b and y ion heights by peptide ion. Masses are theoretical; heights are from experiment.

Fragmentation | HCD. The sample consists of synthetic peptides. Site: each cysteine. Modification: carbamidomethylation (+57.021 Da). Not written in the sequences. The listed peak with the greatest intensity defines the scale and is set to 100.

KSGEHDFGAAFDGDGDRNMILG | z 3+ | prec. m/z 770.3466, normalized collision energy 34
189.123	100	y2
216.134	5	b2
401.180	8	b7 2+
402.198	15	b4
429.691	27	b8 2+
465.209	62	b9 2+
500.728	64	b10 2+
539.257	24	b5
574.262	32	b11 2+
581.761	14	y11 2+
631.775	17	b12 2+
654.284	46	b6
655.296	9	y12 2+
703.392	10	y6
717.800	9	b14 2+
801.353	23	b7
875.440	22	y8
929.411	28	b9
938.896	82	b18 2+
1000.448	40	b10
1004.416	54	b19 2+
1047.453	60	y20 2+
1060.958	32	b20 2+
1162.516	22	y11
1262.544	12	b12

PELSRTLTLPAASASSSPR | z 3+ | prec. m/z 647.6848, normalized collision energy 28
175.119	4	y1
227.103	13	b2
272.172	3	y2
340.187	4	b3
359.204	3	y3
381.691	2	y8 2+
399.229	6	b7 2+
446.236	10	y4
449.753	31	b8 2+
465.736	100	y10 2+
506.295	24	b9 2+
522.278	9	y11 2+
533.268	39	y5
554.822	13	b10 2+
590.340	19	b11 2+
604.305	29	y6
625.859	13	b12 2+
669.375	7	b13 2+
691.337	55	y7
762.374	42	y8
797.452	4	b7
801.434	6	y16 2+
833.411	23	y9
857.976	11	y17 2+
898.499	21	b8
922.497	9	y18 2+
930.464	58	y10
1011.583	67	b9
1179.673	3	b11

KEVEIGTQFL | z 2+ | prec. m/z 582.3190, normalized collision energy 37
132.102	70	y1
258.145	24	b2
279.170	100	y2
328.684	3	b6 2+
357.213	37	b3
379.208	10	b7 2+
407.229	5	y3
486.256	66	b4
516.772	1	b9 2+
565.298	2	y5
599.340	66	b5
656.361	40	b6
678.382	1	y6
757.409	25	b7
885.468	41	b8
1032.536	4	b9

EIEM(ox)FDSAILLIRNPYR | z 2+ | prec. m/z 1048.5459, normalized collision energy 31
175.119	17	y1
243.134	3	b2
372.177	4	b3
435.235	12	y3
549.278	8	y4
579.361	2	y9 2+
614.880	5	y10 2+
658.396	100	y11 2+
705.379	3	y5
715.909	2	y12 2+
789.444	5	y13 2+
818.463	2	y6
862.961	6	y14 2+
931.547	2	y7
984.025	5	y16 2+
1044.631	2	y8
1157.715	2	y9
1315.784	3	y11

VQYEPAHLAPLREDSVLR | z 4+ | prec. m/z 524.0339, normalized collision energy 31
175.119	5	y1
228.134	23	b2
391.198	1	b3
413.198	1	b7 2+
469.269	27	y12 3+
474.303	6	y4
492.948	5	y13 3+
525.298	100	y14 3+
542.809	14	y9 2+
568.313	4	y15 3+
578.328	27	y10 2+
589.330	1	y5
622.667	29	y16 3+
634.870	32	y11 2+
665.353	3	y17 3+
688.378	1	b12 2+
703.399	17	y12 2+
718.373	1	y6
738.918	11	y13 2+
787.444	76	y14 2+
851.965	7	y15 2+
933.497	2	y16 2+

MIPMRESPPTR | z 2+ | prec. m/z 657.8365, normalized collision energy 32
175.119	86	y1
245.132	26	b2
342.185	8	b3
373.219	5	y3
421.728	6	y7 2+
470.272	34	y4
535.774	100	y9 2+
557.304	47	y5
592.316	9	y10 2+
629.326	9	b5
686.347	23	y6
758.369	19	b6
845.401	20	b7
1070.541	10	y9
1140.554	21	b10

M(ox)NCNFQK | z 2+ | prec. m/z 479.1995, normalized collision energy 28
147.113	100	y1
262.086	17	b2
275.171	13	y2
422.240	15	y3
536.283	18	y4
683.228	23	b5
696.313	72	y5
810.356	72	y6

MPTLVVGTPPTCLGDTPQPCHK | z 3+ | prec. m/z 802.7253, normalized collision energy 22
147.113	3	y1
229.101	4	b2
330.148	10	b3
383.687	8	y6 2+
434.211	10	y7 2+
443.232	20	b4
491.724	1	y8 2+
520.235	5	y9 2+
541.255	17	y4
542.301	34	b5
576.777	3	y10 2+
641.369	26	b6
656.792	4	y11 2+
698.391	7	b7
707.316	1	y12 2+
755.842	2	y13 2+
766.366	23	y6
799.438	18	b8
804.369	100	y14 2+
854.893	21	y15 2+
867.414	9	y7
883.403	62	y16 2+
932.938	72	y17 2+
982.472	38	y18 2+
1039.014	8	y19 2+
1039.463	23	y9
1089.538	10	y20 2+
1094.591	2	b11
1130.532	1	b21 2+
1138.064	4	y21 2+
1152.547	4	y10
1254.622	2	b12
1312.577	2	y11
1510.678	2	y13
1539.755	1	b15
1607.730	2	y14
1640.802	2	b16